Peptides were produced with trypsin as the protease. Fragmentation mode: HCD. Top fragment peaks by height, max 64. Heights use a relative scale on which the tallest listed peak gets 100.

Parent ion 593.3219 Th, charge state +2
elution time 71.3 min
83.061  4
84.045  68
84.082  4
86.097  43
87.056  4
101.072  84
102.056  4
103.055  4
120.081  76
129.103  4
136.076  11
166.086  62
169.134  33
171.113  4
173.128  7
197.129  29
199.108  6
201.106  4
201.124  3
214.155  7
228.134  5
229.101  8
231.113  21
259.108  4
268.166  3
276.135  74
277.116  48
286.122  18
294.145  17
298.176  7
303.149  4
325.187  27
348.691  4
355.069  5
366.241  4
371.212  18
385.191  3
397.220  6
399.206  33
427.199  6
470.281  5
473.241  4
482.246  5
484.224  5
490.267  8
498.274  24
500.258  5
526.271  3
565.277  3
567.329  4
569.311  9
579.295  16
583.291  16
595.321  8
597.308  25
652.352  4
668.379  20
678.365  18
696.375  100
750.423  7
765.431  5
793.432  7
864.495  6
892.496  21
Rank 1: VPTPMGLPVQF, 0.99
Mods: none
Molecular formula: C56H88N12O14S
Intensity explained: 83%
Cleavages seen: 8 of 10
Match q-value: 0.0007
Neutral mass: 1184.629 Da
Peptide ends: one end was not made by the enzyme
Ion assignments:
84.05: immonium Q-NH3
86.10: immonium L/I
101.07: immonium Q
120.08: immonium F
166.09: y1+
169.13: a2+
171.11: GL internal
197.13: b2+
199.11: PT internal
201.11: PM-CO internal
228.13: VQ internal
229.10: PM internal
268.17: GLP internal
276.14: y2-H2O+
277.12: y2-NH3+
286.12: PMG internal
294.15: y2+
298.18: b3+
325.19: PVQ internal
399.21: PMGL internal
427.20: PTPM internal
473.24: y4-NH3+
484.22: PTPMG internal
490.27: y4+
498.27: a5+
526.27: b5+
565.28: b6-H2O+
583.29: b6+
597.31: PTPMGL internal
668.38: a7+
678.37: b7-H2O+
696.38: b7+
765.43: a8+
793.43: b8+
892.50: b9+